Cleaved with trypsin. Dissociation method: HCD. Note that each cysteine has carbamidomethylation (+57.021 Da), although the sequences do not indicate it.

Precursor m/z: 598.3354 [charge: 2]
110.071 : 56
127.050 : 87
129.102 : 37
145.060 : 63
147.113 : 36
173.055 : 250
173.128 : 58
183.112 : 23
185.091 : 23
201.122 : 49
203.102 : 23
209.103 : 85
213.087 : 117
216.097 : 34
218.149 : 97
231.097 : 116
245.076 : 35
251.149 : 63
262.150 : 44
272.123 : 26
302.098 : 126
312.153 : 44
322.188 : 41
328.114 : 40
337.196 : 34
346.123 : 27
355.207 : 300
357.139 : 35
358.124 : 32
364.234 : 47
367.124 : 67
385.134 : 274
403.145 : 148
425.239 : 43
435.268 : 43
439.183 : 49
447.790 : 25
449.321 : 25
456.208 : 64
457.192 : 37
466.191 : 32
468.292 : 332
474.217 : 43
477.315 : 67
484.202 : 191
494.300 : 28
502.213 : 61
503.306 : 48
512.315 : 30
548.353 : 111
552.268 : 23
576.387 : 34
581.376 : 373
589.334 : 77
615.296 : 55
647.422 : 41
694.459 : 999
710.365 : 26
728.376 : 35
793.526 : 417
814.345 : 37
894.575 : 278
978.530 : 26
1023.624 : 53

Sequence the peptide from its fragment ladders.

Precursor record: m/z 598.3354 | charge 2+ | neutral mass 1194.656 Da.

Series: y; read from: C-terminus; start: water plus a proton (19.018):
y1 147.113: +128.095 = K
y2 218.149: +71.036 = A
y3 355.207: +137.058 = H
y4 468.292: +113.085 = L/I
y5 581.376: +113.084 = L/I
y6 694.459: +113.083 = L/I
y7 793.526: +99.067 = V
y8 894.575: +101.049 = T
y9 1023.624: +129.049 = a mass that would fit E
Whole peptide (MH+) minus the last y ion: 172.04 = perhaps D + G (order unknown)

b series from the N-terminal end, starting value H+ (1.007):
b2 173.055: +172.048 = perhaps D + G (order unknown)
b3 302.098: +129.043 = a mass that would fit E
b4 403.145: +101.047 = T
b5 502.213: +99.068 = V
b6 615.296: +113.083 = L/I
b7 728.376: +113.080 = L/I
b9 978.530: +250.154 = perhaps H + L/I (order unknown)
How far from the last b ion to MH+ minus water? 199.12 = perhaps A + K (order unknown)

Together the steps give [172.048][129.043]TVLLLHAK, with each open stretch written as its mass. Read L as L or I.

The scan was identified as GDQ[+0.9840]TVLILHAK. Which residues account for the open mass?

GD accounts for the 172.048 gap (calc. 172.048).
Q[+0.9840] accounts for the 129.043 gap (calc. 129.043).
Whole peptide: calculated 1194.661 Da, measured 1194.656.

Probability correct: 0.99
Interpreted peaks: y1 at 147.113, y2 at 218.149, y3 at 355.207, y4 at 468.292, y5 at 581.376, y6 at 694.459, y7 at 793.526, y8 at 894.575, y8 2+ at 447.790, y9 at 1023.624, y9 2+ at 512.315, b2 at 173.055, b3 at 302.098, b4 at 403.145, b5 at 502.213, b6 at 615.296, b7 at 728.376, b9 at 978.530, y1-H2O at 129.102, y2-NH3 at 201.122, y3-H2O at 337.196, y9-H2O 2+ at 503.306, b4-H2O at 385.134, b5-H2O at 484.202, b7-H2O at 710.365, a2 at 145.060, a5 at 474.217, parent-H2O 2+ at 589.334, int Q[+0.9840]T-CO at 203.102, int HA at 209.103, int Q[+0.9840]T-H2O at 213.087, int Q[+0.9840]T at 231.097, int DQ[+0.9840] at 245.076, int LH at 251.149, int LHA at 322.188, int DQ[+0.9840]T-H2O at 328.114, int DQ[+0.9840]T at 346.123, int ILH at 364.234, int ILHA at 435.268, int LILH at 477.315, imm(H) at 110.071